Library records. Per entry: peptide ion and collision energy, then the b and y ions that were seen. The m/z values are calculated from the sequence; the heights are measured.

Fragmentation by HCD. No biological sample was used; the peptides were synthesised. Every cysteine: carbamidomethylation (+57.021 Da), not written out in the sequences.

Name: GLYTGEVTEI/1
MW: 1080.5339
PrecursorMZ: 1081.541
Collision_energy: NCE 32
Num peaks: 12
171.1128 27 b2
261.1445 26 y2
334.1761 89 b3
362.1922 37 y3
435.2238 99 b4
461.2606 17 y4
492.2453 45 b5
590.3032 8 y5
621.2878 100 b6
720.3563 46 b7
821.4039 20 b8
950.4465 9 b9

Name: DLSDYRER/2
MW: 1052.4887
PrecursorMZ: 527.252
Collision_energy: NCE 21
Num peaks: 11
175.1190 22 y1
229.1183 6 b2
304.1616 1 y2
312.1666 59 y4++
369.6801 4 y5++
413.1961 10 y6++
431.1772 2 b4
469.7382 100 y7++
623.3260 4 y4
825.3849 1 y6
879.3843 23 b7

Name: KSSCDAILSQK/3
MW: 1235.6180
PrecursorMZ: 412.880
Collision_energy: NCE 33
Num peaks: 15
147.1128 49 y1
216.1343 5 b2
238.1474 7 y4++
275.1714 14 y2
289.6156 5 b5++
303.1663 6 b3
362.2034 78 y3
463.1969 15 b4
475.2875 100 y4
578.2239 63 b5
588.3715 25 y5
649.2610 60 b6
659.4086 3 y6
762.3451 10 b7
774.4356 3 y7

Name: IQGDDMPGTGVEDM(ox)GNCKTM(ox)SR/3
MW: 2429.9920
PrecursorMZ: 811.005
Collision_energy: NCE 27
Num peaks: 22
175.1190 1 y1
242.1499 23 b2
299.1714 3 b3
414.1983 3 b4
510.2341 3 y4
529.2253 2 b5
558.7334 4 y9++
616.2468 2 y10++
660.2657 3 b6
758.8130 6 y13++
809.3369 5 y14++
837.8477 7 y15++
886.3740 100 y16++
951.8943 16 y17++
969.4241 3 y8
1009.4077 9 y18++
1066.9213 4 y19++
1095.4320 56 y20++
1116.4595 6 y9
1159.4612 2 y21++
1360.5291 4 y11
1771.7407 2 y16

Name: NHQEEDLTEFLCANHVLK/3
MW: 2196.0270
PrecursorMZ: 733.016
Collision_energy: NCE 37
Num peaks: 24
147.1128 35 y1
252.1091 91 b2
260.1969 29 y2
359.2653 14 y3
377.1436 13 b6++
380.1677 28 b3
421.2211 15 y7++
477.7631 8 y8++
496.3242 27 y4
509.2103 24 b4
610.3671 19 y5
638.2529 20 b5
681.4042 41 y6
753.2798 100 b6
841.4349 89 y7
866.3639 49 b7
954.5189 42 y8
967.4116 15 b8
1096.4541 29 b9
1101.5874 25 y9
1230.6300 10 y10
1243.5226 8 b10
1331.6776 8 y11
1356.6067 2 b11

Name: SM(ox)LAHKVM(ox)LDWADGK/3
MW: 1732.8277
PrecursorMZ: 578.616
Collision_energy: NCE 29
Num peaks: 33
147.1128 14 y1
204.1343 96 y2
235.0747 61 b2
319.1612 11 y3
342.6785 2 b6++
348.1588 20 b3
390.1983 8 y4
392.2127 5 b7++
419.1959 7 b4
465.7304 5 b8++
476.2157 3 y8++
522.2725 8 b9++
525.7499 4 y9++
556.2548 5 b5
576.2776 27 y5
579.7859 17 b10++
589.7974 22 y10++
658.3268 61 y11++
672.8256 8 b11++
684.3497 6 b6
691.3046 16 y6
693.8453 66 y12++
708.3441 8 b12++
750.3874 100 y13++
765.8576 48 b13++
783.4182 3 b7
794.3683 5 b14++
804.3887 17 y7
930.4536 2 b8
951.4241 9 y8
1050.4924 11 y9
1158.5646 3 b10
1178.5874 7 y10